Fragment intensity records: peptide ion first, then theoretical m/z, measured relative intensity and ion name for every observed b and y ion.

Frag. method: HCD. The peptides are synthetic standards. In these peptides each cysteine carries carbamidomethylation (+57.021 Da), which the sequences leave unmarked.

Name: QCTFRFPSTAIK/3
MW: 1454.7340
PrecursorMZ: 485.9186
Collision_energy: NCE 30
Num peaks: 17
147.1128 60 y1
260.1969 26 y2
289.0965 5 b2
308.6869 13 y6^2+
331.2340 11 y3
432.2816 8 y4
460.2716 26 y8^2+
519.3137 21 y5
533.8058 44 y9^2+
563.2609 4 b9^2+
584.3297 100 y10^2+
598.7795 2 b10^2+
616.3665 40 y6
655.3215 6 b11^2+
664.3450 25 y11^2+
763.4349 9 y7
1196.5518 4 b10

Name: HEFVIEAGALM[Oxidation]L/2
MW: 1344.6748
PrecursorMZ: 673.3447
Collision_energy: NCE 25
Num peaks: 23
132.1019 4 y1
267.1088 6 b2
279.1373 87 y2
392.2214 25 y3
413.7083 2 b7^2+
414.1772 3 b3
442.2191 20 b8^2+
463.2585 3 y4
477.7376 46 b9^2+
513.2456 13 b4
520.2800 10 y5
534.2797 49 b10^2+
591.3171 11 y6
607.7974 29 b11^2+
626.3297 19 b5
720.3597 7 y7
755.3723 21 b6
826.4094 24 b7
833.4437 4 y8
883.4308 21 b8
954.4680 100 b9
1067.5520 81 b10
1214.5874 7 b11

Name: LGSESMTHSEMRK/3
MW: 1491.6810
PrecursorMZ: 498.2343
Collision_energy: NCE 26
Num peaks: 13
171.1128 10 b2
258.1448 2 b3
394.1976 2 y6^2+
434.2544 2 y3
444.7214 2 y7^2+
510.2417 2 y8^2+
553.7577 16 y9^2+
618.2790 9 y10^2+
650.3290 5 y5
661.7950 47 y11^2+
690.3057 100 y12^2+
787.3879 3 y6
888.4356 2 y7

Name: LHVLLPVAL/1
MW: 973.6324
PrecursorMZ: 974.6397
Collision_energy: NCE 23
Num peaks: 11
251.1503 2 b2
350.2187 8 b3
399.2602 8 y4
463.3027 22 b4
512.3442 5 y5
576.3868 100 b5
625.4283 3 y6
673.4396 2 b6
724.4968 2 y7
772.5080 9 b7
843.5451 20 b8

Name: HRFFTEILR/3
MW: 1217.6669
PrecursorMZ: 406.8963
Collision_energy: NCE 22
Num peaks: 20
147.5873 12 b2^2+
175.1190 37 y1
201.1472 5 y3^2+
221.1215 11 b3^2+
288.2030 45 y2
294.1673 7 b2
294.6557 31 b4^2+
316.1923 13 y5^2+
345.1795 49 b5^2+
401.2871 79 y3
409.7008 100 b6^2+
466.2429 31 b7^2+
522.7849 10 b8^2+
530.3297 81 y4
541.3113 55 y8^2+
588.3041 25 b4
631.3774 45 y5
778.4457 6 y6
818.3944 20 b6
925.5142 8 y7

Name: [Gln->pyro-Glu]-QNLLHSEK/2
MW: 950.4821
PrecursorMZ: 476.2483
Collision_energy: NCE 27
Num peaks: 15
147.1128 34 y1
226.0822 11 b2
276.1554 7 y2
307.1689 7 y5^2+
339.1663 54 b3
363.1874 67 y3
363.7109 10 y6^2+
420.7323 3 y7^2+
452.2504 8 b4
500.2463 100 y4
589.3093 34 b5
613.3304 41 y5
676.3413 12 b6
726.4145 7 y6
805.3839 26 b7

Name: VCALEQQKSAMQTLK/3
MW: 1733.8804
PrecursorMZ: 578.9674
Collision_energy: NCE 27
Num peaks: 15
147.1128 4 y1
260.1064 19 b2
260.1969 1 y2
331.1435 5 b3
361.2445 1 y3
581.8161 4 y10^2+
620.3436 1 y5
646.3373 10 y11^2+
691.3807 3 y6
702.8794 19 y12^2+
738.3979 100 y13^2+
778.4128 8 y7
818.4133 54 y14^2+
906.5077 3 y8
1034.5663 1 y9

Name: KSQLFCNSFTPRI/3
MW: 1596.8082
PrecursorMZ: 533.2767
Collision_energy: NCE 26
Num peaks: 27
132.1019 1 y1
193.1315 6 y3^2+
216.1343 3 b2
243.6554 6 y4^2+
288.2030 2 y2
302.6763 5 b5^2+
317.1896 5 y5^2+
344.1928 7 b3
360.7056 1 y6^2+
382.6916 6 b6^2+
385.2558 62 y3
439.7131 3 b7^2+
457.2769 30 b4
483.2291 35 b8^2+
486.3035 100 y4
497.7424 6 y8^2+
571.2766 3 y9^2+
604.3453 36 b5
607.2872 5 b10^2+
633.3719 76 y5
720.4039 26 y6
764.3760 15 b6
834.4468 16 y7
878.4189 13 b7
965.4509 12 b8
994.4775 2 y8
1112.5193 2 b9